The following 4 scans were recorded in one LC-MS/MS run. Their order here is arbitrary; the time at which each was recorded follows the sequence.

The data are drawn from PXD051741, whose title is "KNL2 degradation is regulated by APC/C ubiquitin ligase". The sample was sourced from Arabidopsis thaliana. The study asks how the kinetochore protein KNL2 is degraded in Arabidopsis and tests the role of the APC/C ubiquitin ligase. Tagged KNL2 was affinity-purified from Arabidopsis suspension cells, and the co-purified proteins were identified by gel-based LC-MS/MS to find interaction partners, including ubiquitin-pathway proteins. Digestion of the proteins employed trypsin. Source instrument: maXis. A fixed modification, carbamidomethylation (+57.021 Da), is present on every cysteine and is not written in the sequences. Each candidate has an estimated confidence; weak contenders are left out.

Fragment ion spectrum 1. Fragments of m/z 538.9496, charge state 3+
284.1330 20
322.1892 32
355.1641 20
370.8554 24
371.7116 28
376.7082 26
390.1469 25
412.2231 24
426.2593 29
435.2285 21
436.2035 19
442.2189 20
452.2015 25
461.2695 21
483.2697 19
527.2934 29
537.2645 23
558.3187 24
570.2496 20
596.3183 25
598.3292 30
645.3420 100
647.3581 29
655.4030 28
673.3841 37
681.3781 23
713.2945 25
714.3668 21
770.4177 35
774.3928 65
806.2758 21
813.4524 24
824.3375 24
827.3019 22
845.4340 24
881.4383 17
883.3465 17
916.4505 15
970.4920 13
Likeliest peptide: RPATTATAAESVHFR
Confidence: 99%
Annotated peaks:
645.3420	y(5)
774.3928	y(6)
770.4177	b(8)
322.1892	y(2)
598.3292	b(6)
527.2934	b(5)
376.7082	b(8)-18(2+)
412.2231	b(9)-18(2+)
845.4340	y(7)
558.3187	y(4)
681.3781	b(7)-18
442.2189	y(3)-17
916.4505	y(8)
970.4920	b(10)
tR = 24.7 min

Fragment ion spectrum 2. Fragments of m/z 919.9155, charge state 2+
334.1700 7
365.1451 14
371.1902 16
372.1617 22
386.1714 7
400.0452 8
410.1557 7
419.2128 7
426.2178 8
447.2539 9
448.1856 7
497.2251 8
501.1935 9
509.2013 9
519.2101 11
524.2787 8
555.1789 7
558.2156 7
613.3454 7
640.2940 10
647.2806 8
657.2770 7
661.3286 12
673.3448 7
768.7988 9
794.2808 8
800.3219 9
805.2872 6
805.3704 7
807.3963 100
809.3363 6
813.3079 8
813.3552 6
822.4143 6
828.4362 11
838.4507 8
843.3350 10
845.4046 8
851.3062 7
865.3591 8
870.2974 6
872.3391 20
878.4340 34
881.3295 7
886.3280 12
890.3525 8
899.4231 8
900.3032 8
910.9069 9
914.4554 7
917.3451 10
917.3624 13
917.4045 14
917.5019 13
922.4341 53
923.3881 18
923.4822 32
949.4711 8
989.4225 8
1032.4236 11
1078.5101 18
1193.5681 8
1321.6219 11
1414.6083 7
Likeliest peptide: EM[+15.9949]LEQNEAAPDAVSYR
Confidence: 99%
Annotated peaks:
807.3963	y(7)
878.4340	y(8)
372.1617	b(3)-18
872.3391	b(7)-18
1078.5101	y(10)
371.1902	LEQ internal
1032.4236	b(9)
519.2101	b(4)
501.1935	EQNE internal
910.9069	p-18(2+)
524.2787	y(4)
949.4711	y(9)
890.3525	b(7)
1414.6083	b(13)
tR = 34.9 min

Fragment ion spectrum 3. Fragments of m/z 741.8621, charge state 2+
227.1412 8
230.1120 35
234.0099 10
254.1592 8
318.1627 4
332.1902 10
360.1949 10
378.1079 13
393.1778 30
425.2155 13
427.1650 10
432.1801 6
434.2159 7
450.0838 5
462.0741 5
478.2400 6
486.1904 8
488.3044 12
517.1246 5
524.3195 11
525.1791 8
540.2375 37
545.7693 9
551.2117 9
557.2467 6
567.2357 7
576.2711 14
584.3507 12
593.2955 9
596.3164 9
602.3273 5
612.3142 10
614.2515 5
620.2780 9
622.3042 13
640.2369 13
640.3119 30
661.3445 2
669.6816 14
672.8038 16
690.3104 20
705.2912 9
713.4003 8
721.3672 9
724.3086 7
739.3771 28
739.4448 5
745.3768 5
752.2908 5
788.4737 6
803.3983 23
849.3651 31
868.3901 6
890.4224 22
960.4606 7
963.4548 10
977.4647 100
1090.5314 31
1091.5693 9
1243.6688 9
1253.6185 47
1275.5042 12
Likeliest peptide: TQYISSINNESAR
Confidence: 99%
Annotated peaks:
977.4647	y(9)
1253.6185	y(11)
230.1120	b(2)
1090.5314	y(10)
393.1778	b(3)
803.3983	y(7)
890.4224	y(8)
690.3104	y(6)
576.2711	y(5)
545.7693	y(10)(2+)
593.2955	b(5)
tR = 30.5 min

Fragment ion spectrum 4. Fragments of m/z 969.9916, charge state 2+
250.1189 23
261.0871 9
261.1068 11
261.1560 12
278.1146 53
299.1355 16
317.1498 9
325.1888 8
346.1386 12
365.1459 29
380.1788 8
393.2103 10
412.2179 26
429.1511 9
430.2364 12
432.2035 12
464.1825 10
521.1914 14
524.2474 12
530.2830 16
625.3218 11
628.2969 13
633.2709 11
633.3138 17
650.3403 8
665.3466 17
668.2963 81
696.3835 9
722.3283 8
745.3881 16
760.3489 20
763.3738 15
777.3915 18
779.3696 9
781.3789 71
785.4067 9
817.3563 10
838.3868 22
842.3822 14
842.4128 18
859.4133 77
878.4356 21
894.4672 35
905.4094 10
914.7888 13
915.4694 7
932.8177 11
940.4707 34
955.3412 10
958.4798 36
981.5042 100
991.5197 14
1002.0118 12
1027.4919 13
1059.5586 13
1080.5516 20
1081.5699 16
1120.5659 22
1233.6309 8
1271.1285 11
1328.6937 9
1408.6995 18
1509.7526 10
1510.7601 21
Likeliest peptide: SQTITDNVVSILGSFDSR
Confidence: 99%
Annotated peaks:
981.5042	y(9)
668.2963	y(6)
859.4133	b(8)
781.3789	y(7)
958.4798	b(9)
894.4672	y(8)
940.4707	b(9)-18
412.2179	b(4)-18
760.3489	b(7)
1080.5516	y(10)
1408.6995	y(13)
299.1355	b(3)-18
763.3738	y(7)-18
842.3822	b(8)-17
628.2969	b(6)-18
1027.4919	b(10)-18
430.2364	b(4)
524.2474	y(4)
1509.7526	y(14)
1328.6937	b(13)
317.1498	b(3)
tR = 70.5 min